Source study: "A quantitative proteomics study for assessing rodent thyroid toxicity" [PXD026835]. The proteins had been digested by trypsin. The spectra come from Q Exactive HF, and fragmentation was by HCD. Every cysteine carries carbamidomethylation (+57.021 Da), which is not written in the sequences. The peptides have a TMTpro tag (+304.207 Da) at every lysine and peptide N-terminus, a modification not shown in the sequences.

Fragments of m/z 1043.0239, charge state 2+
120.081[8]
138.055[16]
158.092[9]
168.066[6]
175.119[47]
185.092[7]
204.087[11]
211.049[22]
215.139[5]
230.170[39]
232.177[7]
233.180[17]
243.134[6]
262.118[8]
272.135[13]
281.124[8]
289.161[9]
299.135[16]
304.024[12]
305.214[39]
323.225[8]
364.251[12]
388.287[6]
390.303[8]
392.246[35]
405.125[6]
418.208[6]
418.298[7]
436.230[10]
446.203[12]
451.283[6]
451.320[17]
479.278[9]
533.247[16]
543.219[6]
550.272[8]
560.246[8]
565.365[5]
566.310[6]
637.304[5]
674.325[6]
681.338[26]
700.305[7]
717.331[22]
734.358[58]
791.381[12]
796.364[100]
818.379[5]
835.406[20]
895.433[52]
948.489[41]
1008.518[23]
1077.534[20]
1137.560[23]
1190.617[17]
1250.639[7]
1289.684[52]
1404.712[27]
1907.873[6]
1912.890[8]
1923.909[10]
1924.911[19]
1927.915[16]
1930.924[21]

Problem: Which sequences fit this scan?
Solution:
* SSSDDVIELTPSNFNR (confidence 99%)

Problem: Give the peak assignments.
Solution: 120.081 [imm. F], 158.092 [y1-NH3], 175.119 [y1], 185.092 [internal PS], 215.139 [internal LT], 243.134 [internal IE], 262.118 [internal NF], 272.135 [y2-NH3], 281.124 [internal PSN-H2O], 289.161 [y2], 299.135 [internal PSN], 305.214 [tag ion], 364.251 [a1], 392.246 [b1], 405.125 [internal SSDD], 436.230 [y3], 446.203 [internal PSNF], 451.283 [a2], 479.278 [b2], 533.247 [y4-NH3], 550.272 [y4], 560.246 [internal PSNFN], 566.310 [b3], 637.304 [y5], 681.338 [b4], 717.331 [y6-NH3], 734.358 [y6], 796.364 [b5], 818.379 [y7-NH3], 835.406 [y7], 895.433 [b6], 948.489 [y8], 1008.518 [b7], 1077.534 [y9], 1137.560 [b8], 1190.617 [y10], 1250.639 [b9], 1289.684 [y11], 1404.712 [y12]

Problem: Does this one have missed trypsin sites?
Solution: There are none.

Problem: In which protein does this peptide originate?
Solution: Protein disulfide-isomerase A6 (Pdia6, Q63081), residues 22 to 37.

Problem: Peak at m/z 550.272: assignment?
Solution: m/z: 550.272 | Ion: y4 | Description: the last 4 residues (NFNR), charge 1+